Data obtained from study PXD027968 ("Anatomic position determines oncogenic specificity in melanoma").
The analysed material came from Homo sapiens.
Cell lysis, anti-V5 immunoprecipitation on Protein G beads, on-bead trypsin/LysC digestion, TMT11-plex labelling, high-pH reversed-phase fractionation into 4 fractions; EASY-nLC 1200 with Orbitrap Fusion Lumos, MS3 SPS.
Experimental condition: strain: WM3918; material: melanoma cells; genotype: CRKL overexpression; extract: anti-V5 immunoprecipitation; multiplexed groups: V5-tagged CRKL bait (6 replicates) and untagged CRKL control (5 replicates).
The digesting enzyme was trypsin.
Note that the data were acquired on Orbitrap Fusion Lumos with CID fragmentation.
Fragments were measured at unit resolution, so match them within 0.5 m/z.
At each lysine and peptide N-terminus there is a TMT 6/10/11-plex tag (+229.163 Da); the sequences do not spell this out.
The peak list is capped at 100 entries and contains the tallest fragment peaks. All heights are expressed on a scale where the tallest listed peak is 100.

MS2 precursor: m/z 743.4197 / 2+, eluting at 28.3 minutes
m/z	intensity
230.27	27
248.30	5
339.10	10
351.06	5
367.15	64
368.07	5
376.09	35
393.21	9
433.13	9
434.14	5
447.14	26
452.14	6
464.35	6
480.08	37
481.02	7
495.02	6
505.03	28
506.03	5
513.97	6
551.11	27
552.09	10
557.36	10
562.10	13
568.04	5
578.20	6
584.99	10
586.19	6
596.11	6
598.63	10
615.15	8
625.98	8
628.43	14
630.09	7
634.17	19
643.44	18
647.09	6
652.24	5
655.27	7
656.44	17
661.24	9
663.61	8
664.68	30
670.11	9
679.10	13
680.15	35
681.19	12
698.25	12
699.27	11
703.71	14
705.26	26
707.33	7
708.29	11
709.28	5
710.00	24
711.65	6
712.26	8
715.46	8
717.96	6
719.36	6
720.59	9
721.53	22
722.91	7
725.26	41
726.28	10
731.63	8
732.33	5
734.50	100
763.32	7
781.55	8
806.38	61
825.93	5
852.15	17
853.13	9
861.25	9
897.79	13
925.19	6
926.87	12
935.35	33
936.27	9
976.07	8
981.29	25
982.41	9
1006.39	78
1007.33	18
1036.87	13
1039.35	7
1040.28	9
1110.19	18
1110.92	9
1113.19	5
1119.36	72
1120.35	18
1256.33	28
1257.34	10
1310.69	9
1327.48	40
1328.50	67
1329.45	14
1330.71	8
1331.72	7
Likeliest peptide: HLAETAEEK
ID confidence: 0.99
Molecular formula: C59[13C]8H110N14[15N]2O21 | Calculated monoisotopic mass: 1484.8241 Da | Mass error: +0.5 ppm | Matched intensity: 49% | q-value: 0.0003 | Protein: Neuron navigator 1 (NAV1, Q8NEY1) | Position in protein: 1127-1135 | Species: Homo sapiens | Residues whose order the peaks leave open: none
Peaks accounted for:
339.10 → a1
367.15 → b1
368.07 → b1 iso1
376.09 → y1
452.14 → a2
480.08 → b2
481.02 → b2 iso1
505.03 → y2
506.03 → y2 iso1
551.11 → b3
552.09 → b3 iso1
634.17 → y3
652.24 → a4
680.15 → b4
681.19 → b4 iso1
705.26 → y4
734.50 → p-H2O^2+
763.32 → b5-H2O
806.38 → y5
852.15 → b6
853.13 → b6 iso1
935.35 → y6
936.27 → y6 iso1
981.29 → b7
982.41 → b7 iso1
1006.39 → y7
1007.33 → y7 iso1
1110.19 → b8
1119.36 → y8
1120.35 → y8 iso1